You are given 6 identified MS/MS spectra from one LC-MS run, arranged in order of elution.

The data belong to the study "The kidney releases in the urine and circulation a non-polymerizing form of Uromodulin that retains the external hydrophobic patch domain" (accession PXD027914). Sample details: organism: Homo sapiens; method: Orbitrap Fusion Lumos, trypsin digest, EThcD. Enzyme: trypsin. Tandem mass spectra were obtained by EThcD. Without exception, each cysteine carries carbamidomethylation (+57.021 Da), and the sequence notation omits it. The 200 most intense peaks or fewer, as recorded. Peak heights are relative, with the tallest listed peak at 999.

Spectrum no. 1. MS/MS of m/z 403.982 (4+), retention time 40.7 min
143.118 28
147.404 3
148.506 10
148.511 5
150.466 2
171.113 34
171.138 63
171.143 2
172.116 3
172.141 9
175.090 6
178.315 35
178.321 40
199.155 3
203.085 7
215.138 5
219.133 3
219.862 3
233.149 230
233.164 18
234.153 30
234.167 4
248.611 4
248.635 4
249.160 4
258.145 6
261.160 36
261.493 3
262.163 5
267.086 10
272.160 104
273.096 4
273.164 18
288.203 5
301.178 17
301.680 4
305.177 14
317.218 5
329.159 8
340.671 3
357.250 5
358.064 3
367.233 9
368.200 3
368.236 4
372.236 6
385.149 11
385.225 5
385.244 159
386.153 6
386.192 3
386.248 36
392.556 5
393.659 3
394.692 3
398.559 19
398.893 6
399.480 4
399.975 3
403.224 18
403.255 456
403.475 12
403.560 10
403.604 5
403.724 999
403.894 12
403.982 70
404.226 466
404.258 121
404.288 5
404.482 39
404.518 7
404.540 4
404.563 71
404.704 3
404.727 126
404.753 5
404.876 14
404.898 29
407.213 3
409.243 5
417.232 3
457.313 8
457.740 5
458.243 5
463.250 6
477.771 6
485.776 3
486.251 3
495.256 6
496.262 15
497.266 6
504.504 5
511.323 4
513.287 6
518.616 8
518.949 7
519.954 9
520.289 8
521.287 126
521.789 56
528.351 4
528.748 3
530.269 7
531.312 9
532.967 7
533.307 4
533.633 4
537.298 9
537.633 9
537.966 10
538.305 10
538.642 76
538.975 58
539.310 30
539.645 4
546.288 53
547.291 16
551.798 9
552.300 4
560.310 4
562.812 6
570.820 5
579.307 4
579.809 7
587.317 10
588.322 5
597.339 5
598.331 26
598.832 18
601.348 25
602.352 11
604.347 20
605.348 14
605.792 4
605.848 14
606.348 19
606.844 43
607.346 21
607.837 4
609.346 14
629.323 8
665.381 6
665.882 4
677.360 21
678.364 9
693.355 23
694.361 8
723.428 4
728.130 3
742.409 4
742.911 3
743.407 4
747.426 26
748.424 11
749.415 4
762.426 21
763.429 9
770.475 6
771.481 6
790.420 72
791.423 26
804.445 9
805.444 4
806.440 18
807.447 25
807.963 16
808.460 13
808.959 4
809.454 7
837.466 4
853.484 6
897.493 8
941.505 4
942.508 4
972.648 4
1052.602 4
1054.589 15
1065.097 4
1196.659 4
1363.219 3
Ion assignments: 495.256 = y9 2+, 587.317 = y11 2+ +AI, 579.307 = z11 2+, 511.323 = b5, 551.798 = b10 2+, 368.200 = b10 3+, 457.313 = c4, 770.475 = c7 +AIE, 560.310 = c10 2+ +DHP, 665.381 = c12 2+ +LP, 742.409 = c14 2+ +GP, 486.251 = y9-H2O 2+, 629.323 = y12-NH3 2+, 677.360 = y13-H2O 2+, 399.480 = p-H2O 4+, 403.982 = p 4+, 538.305 = p 3+, 552.300 = b10 2+ iso1, 665.882 = c12 2+ iso1, 742.911 = c14 2+ iso1, 743.407 = c14 2+ iso2, 771.481 = c7 iso1
Potential peptides:
#1 LKPTAIEDHPLPGPK [probable]
Elemental formula: C74H121N19O21 | Explained intensity: 4%

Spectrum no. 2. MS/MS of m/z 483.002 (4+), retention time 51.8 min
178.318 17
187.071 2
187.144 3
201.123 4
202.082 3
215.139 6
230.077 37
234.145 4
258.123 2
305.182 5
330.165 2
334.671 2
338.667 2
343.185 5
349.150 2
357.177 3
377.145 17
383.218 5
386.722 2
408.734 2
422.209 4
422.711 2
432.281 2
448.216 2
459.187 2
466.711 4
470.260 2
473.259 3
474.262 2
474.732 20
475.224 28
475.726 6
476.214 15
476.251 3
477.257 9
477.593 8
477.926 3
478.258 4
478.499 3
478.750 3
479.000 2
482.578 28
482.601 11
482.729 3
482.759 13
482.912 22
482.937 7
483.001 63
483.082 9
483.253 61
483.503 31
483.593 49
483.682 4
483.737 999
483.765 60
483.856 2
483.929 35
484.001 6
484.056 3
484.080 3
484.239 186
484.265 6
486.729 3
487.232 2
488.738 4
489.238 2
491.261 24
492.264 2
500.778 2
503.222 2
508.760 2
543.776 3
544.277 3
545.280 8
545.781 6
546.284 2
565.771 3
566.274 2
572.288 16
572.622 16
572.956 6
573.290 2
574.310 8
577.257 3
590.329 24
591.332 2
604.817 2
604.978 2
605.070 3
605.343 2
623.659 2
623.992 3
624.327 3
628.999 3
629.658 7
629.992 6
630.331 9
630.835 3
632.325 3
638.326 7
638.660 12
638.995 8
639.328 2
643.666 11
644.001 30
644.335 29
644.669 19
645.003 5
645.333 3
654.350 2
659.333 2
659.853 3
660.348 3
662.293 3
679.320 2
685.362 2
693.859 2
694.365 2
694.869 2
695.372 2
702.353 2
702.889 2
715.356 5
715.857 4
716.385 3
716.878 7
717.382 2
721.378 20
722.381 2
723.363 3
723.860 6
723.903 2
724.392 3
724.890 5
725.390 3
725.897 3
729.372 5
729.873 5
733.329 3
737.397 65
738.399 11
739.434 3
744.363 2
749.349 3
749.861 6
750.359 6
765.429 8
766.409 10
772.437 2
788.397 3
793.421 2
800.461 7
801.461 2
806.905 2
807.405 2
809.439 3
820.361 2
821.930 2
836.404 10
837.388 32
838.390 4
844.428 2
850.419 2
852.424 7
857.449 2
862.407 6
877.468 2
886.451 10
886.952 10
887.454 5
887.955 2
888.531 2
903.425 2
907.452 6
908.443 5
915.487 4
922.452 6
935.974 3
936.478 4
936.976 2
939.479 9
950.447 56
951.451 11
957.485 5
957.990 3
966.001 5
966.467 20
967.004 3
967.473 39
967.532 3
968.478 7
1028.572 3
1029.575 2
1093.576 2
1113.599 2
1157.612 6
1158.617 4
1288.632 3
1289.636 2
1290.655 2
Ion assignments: 572.288 = y14 3+, 473.259 = z4, 565.771 = z9 2+, 749.861 = z12 2+ +RPD, 215.139 = b2 +TL, 432.281 = c4, 800.461 = c7 +RPD, 915.487 = c8 +D, 1028.572 = c9 +L, 1157.612 = c10 +E, 729.372 = c12 2+ +HY, 793.421 = c13 2+ +K, 821.930 = c14 2+ +G, 886.451 = c15 2+ +E, 903.425 = z7+H, 765.429 = b7-H2O, 766.409 = b7-NH3, 383.218 = b7-H2O 2+, 187.144 = a2, 478.499 = p-H2O 4+, 483.001 = p 4+, 643.666 = p 3+, 474.262 = z4 iso1, 478.750 = p-H2O 4+ iso1, 479.000 = p-H2O 4+ iso2, 483.253 = p 4+ iso1, 483.503 = p 4+ iso2, 566.274 = z9 2+ iso1, 572.622 = y14 3+ iso1, 572.956 = y14 3+ iso2, 573.290 = y14 3+ iso3, 729.873 = c12 2+ iso1, 750.359 = z12 2+ iso1, 801.461 = c7 iso1, 886.952 = c15 2+ iso1, 887.454 = c15 2+ iso2, 887.955 = c15 2+ iso3, 1029.575 = c9 iso1, 1158.617 = c10 iso1
Potential peptides:
#1 TLSLRPDDLEHYKGER [confident]
Elemental formula: C83H133N25O28 | Explained intensity: 12%
Probable second peptide in the scan: NDFVWASK, charge 2, m/z 483.74; its peaks: 230.077 = b2, 234.145 = y2, 305.182 = y3, 377.145 = b3, 476.214 = b4, 491.261 = y4, 590.329 = y5, 662.293 = b5, 733.329 = b6, 737.397 = y6, 820.361 = b7, 852.424 = y7

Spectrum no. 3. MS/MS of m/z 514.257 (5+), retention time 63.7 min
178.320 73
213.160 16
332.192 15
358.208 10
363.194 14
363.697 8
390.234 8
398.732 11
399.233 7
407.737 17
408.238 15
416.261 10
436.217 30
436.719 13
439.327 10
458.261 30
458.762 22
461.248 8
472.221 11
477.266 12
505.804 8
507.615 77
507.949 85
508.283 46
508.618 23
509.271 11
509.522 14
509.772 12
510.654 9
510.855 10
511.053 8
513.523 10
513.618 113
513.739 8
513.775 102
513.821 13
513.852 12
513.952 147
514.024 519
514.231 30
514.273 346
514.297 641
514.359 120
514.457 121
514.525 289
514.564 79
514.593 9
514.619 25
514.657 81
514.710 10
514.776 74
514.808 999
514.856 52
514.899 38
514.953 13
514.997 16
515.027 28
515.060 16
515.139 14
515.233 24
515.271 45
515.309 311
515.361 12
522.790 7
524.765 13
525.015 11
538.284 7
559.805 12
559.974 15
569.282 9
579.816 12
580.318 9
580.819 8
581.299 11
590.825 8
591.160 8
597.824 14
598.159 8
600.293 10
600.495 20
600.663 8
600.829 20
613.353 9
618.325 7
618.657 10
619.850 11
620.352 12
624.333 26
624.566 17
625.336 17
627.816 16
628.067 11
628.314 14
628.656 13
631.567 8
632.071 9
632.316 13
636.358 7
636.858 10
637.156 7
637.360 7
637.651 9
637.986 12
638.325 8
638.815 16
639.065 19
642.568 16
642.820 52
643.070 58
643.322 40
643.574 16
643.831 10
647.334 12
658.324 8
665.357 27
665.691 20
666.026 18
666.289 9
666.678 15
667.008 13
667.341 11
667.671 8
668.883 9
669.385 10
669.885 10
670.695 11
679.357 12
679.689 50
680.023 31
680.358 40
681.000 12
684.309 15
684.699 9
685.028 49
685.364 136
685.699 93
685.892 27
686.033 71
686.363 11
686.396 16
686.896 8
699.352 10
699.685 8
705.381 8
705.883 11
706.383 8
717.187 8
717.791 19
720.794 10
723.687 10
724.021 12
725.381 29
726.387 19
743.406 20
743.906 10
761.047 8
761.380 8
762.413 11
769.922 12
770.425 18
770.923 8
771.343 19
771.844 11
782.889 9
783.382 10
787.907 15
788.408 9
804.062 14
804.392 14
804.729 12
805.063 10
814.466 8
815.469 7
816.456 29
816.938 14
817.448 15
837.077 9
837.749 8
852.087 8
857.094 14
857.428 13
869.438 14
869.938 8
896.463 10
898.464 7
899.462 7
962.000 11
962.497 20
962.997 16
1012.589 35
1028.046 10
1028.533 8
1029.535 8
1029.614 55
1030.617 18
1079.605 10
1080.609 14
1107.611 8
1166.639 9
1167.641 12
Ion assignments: 458.261 = y7 2+, 538.284 = y13 3+, 581.299 = y14 3+ +E, 699.352 = y18 3+, 658.324 = z5, 619.850 = z10 2+, 705.883 = z12 2+ +DG, 472.221 = b4, 569.282 = b5 +P, 684.309 = b6 +D, 358.208 = c3 +KDP, 761.047 = c20 3+, 804.062 = c21 3+ +E, 399.233 = y3-H2O, 705.381 = y12-NH3 2+, 898.464 = y15-NH3 2+, 666.289 = b6-H2O, 510.654 = p-H2O 5+, 510.855 = p-NH3 5+, 642.568 = p 4+, 458.762 = y7 2+ iso1, 511.053 = p-NH3 5+ iso1, 620.352 = z10 2+ iso1, 699.685 = y18 3+ iso1, 706.383 = z12 2+ iso1, 761.380 = c20 3+ iso1, 804.392 = c21 3+ iso1, 804.729 = c21 3+ iso2, 805.063 = c21 3+ iso3
Potential peptides:
#1 KDPMPDAAEWDGKPNKIEQLER [probable]
Elemental formula: C111H175N31O37S | Explained intensity: 4%

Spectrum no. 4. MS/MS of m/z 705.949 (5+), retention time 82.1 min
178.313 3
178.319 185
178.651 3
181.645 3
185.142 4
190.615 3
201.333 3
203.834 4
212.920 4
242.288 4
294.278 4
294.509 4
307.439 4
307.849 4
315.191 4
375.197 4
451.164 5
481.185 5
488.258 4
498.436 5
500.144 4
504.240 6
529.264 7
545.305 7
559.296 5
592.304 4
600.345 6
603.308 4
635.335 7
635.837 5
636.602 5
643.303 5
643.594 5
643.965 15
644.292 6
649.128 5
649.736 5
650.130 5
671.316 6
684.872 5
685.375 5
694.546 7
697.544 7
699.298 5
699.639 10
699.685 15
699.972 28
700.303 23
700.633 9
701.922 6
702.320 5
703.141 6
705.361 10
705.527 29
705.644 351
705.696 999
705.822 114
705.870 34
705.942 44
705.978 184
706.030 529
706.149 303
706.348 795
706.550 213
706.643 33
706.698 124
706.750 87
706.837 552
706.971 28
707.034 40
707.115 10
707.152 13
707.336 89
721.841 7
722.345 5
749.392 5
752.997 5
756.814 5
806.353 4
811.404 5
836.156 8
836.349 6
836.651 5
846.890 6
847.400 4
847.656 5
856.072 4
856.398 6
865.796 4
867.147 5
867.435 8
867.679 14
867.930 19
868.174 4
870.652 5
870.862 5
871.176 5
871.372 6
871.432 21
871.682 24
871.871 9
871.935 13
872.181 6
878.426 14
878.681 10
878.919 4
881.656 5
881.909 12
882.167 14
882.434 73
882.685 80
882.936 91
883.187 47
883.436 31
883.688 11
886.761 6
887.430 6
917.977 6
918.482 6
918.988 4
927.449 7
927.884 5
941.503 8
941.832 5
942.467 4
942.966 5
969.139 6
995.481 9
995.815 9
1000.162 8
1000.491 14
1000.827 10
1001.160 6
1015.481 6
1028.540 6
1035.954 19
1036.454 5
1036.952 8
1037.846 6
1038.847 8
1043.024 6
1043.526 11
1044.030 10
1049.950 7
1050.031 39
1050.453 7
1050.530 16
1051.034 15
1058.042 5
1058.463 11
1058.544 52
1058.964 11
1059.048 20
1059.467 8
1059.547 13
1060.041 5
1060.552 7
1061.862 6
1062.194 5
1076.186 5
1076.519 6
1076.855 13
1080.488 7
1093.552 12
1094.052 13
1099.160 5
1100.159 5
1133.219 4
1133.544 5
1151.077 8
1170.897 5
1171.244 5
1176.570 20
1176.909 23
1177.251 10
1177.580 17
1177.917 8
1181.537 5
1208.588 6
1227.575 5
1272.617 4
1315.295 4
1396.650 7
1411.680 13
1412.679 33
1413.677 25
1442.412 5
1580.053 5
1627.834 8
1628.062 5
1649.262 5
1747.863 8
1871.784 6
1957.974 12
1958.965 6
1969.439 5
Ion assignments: 1000.162 = y26 3+, 529.264 = z4, 644.292 = z5 +D, 1227.575 = z10, 671.316 = z11 2+ +N, 721.841 = z12 2+ +T, 846.890 = z14 2+ +SY, 1015.481 = z17 2+ +TVH, 856.072 = z22 3+, 1058.544 = b10, 545.305 = c5, 749.392 = c7 +FG, 375.197 = c7 2+, 635.335 = c12 2+, 684.872 = c13 2+ +V, 917.977 = c17 2+, 1043.024 = c19 2+ +SY, 1093.552 = c20 2+ +T, 635.837 = c12 2+ iso1, 685.375 = c13 2+ iso1, 722.345 = z12 2+ iso1, 918.482 = c17 2+ iso1, 918.988 = c17 2+ iso2, 1000.491 = y26 3+ iso1, 1000.827 = y26 3+ iso2, 1001.160 = y26 3+ iso3, 1043.526 = c19 2+ iso1, 1044.030 = c19 2+ iso2, 1094.052 = c20 2+ iso1
Potential peptides:
#1 AVNDKFGIVNGHVETVHSYTNDQNLIDNFHK [probable]
Elemental formula: C155H233N45O50 | Explained intensity: 4%

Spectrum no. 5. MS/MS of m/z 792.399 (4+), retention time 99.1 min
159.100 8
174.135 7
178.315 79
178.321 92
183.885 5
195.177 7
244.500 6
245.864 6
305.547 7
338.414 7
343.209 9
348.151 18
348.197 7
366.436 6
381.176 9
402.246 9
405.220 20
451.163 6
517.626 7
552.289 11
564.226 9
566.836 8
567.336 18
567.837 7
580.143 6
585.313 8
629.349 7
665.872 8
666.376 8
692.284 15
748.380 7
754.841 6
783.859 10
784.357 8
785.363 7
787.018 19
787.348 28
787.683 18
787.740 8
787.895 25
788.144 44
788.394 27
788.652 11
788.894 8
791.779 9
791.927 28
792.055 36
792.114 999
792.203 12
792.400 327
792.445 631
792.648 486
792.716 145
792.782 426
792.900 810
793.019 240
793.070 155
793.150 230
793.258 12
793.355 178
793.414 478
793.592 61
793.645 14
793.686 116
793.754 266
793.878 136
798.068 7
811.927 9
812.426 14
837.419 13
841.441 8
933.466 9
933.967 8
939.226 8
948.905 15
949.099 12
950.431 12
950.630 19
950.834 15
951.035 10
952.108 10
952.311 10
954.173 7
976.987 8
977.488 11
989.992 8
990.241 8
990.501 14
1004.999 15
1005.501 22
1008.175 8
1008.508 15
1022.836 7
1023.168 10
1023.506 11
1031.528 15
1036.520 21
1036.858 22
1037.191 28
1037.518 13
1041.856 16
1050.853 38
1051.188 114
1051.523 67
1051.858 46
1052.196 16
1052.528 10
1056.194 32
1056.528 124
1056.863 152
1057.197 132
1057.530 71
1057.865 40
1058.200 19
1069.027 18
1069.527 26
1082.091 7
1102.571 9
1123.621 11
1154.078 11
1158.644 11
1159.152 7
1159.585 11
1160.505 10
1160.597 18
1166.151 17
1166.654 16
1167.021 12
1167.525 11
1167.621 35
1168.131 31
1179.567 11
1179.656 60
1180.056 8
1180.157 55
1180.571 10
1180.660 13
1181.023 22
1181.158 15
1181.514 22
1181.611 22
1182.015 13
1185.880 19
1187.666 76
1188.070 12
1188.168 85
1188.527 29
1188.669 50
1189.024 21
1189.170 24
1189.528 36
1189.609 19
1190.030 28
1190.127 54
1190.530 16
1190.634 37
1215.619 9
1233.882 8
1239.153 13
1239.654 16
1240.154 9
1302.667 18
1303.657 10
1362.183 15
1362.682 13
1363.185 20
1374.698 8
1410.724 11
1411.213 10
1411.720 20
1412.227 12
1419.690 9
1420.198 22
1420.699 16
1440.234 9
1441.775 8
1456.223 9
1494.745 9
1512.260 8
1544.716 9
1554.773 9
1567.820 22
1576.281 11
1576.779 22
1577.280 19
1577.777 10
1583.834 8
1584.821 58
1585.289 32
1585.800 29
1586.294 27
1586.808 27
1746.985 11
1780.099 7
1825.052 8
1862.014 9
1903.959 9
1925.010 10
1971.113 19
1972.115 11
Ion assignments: 1190.127 = y24 2+, 1031.528 = z11, 1159.585 = z12 +Q, 1494.745 = z15 +TPH, 811.927 = z16 2+ +K, 933.466 = z19 2+ +ADG, 976.987 = z20 2+ +S, 1410.724 = z28 2+, 348.151 = c4, 564.226 = c6 +DT, 692.284 = c7 +Q, 1215.619 = c12, 837.419 = c17 2+, 1004.999 = c20 2+ +TPH, 1069.027 = c21 2+ +Q, 1154.078 = c23 2+ +AV, 1362.183 = c27 2+, 1419.690 = c28 2+ +D, 1181.611 = y24-NH3 2+, 1160.597 = z12+H, 787.895 = p-H2O 4+, 788.144 = p-NH3 4+, 792.400 = p 4+, 1056.194 = p 3+, 788.394 = p-NH3 4+ iso1, 792.648 = p 4+ iso1, 792.900 = p 4+ iso2, 793.150 = p 4+ iso3, 812.426 = z16 2+ iso1, 933.967 = z19 2+ iso1, 977.488 = z20 2+ iso1, 1005.501 = c20 2+ iso1, 1069.527 = c21 2+ iso1, 1190.634 = y24 2+ iso1, 1362.682 = c27 2+ iso1, 1363.185 = c27 2+ iso2, 1420.198 = c28 2+ iso1, 1420.699 = c28 2+ iso2
Potential peptides:
#1 ESGGDTQLPLSISADGKTPHQAVITAMDAAGK [probable]
Elemental formula: C133H220N38O49S | Explained intensity: 26%

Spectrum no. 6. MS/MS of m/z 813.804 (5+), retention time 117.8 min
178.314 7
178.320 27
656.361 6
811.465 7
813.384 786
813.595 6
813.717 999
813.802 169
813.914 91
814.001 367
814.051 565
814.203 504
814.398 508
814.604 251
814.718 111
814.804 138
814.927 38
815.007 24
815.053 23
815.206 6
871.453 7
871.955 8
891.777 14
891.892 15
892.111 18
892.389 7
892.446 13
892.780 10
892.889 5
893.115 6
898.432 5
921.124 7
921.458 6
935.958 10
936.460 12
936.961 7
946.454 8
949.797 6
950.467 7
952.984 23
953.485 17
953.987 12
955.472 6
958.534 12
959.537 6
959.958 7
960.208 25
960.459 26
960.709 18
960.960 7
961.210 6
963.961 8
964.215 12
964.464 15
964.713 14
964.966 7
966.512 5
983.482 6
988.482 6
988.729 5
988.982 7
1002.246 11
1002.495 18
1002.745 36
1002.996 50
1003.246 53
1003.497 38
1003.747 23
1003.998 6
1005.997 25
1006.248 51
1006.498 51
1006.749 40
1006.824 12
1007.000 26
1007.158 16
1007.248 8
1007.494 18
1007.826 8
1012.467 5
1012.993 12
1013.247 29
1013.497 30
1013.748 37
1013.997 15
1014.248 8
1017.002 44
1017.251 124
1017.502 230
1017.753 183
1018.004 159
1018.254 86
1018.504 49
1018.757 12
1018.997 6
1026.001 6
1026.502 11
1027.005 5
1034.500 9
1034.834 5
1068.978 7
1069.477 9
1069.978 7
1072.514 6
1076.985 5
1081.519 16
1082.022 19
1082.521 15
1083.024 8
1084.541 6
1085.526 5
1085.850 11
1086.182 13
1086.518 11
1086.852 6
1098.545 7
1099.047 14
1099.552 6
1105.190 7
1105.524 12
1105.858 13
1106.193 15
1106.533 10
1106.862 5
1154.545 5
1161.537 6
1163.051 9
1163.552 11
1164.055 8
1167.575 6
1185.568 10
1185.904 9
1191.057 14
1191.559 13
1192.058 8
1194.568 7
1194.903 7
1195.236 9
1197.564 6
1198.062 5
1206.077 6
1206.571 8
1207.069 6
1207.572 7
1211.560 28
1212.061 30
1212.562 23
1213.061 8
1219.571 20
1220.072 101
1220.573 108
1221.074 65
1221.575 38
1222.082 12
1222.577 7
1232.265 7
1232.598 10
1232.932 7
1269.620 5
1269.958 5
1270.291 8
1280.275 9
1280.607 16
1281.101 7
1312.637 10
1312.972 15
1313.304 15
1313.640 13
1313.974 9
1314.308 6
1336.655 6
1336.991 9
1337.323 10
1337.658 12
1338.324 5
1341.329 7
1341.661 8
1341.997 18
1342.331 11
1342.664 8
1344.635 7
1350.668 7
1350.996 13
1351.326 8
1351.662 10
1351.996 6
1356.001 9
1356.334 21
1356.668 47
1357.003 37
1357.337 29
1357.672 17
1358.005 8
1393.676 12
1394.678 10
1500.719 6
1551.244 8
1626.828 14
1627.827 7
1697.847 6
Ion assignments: 966.512 = z8, 871.453 = z15 2+, 952.984 = z16 2+ +Y, 1098.545 = z18 2+ +YQ, 891.777 = z22 3+, 949.797 = z24 3+ +SS, 983.482 = z25 3+ +T, 1154.545 = b20 2+, 811.465 = c8, 958.534 = c9 +F, 1393.676 = c13, 935.958 = c17 2+, 1081.519 = c19 2+ +YQ, 1163.051 = c20 2+ +Y, 1269.620 = c33 3+, 1312.637 = c34 3+ +E, 1185.568 = b11-NH3, 813.802 = p 5+, 1017.002 = p 4+, 814.001 = p 5+ iso1, 814.203 = p 5+ iso2, 814.398 = p 5+ iso3, 871.955 = z15 2+ iso1, 892.111 = z22 3+ iso1, 892.446 = z22 3+ iso2, 892.780 = z22 3+ iso3, 936.460 = c17 2+ iso1, 936.961 = c17 2+ iso2, 953.485 = z16 2+ iso1, 953.987 = z16 2+ iso2, 959.537 = c9 iso1, 1017.251 = p 4+ iso1, 1017.502 = p 4+ iso2, 1017.753 = p 4+ iso3, 1082.022 = c19 2+ iso1, 1082.521 = c19 2+ iso2, 1083.024 = c19 2+ iso3, 1099.047 = z18 2+ iso1, 1099.552 = z18 2+ iso2, 1163.552 = c20 2+ iso1, 1164.055 = c20 2+ iso2, 1269.958 = c33 3+ iso1, 1270.291 = c33 3+ iso2, 1312.972 = c34 3+ iso1, 1313.304 = c34 3+ iso2, 1313.640 = c34 3+ iso3, 1394.678 = c13 iso1
Potential peptides:
#1 VIAPDQIGFCTSSKPDHYQYSFQQLATNTHQLLEK [probable]
Elemental formula: C181H274N48O57S | Explained intensity: 32%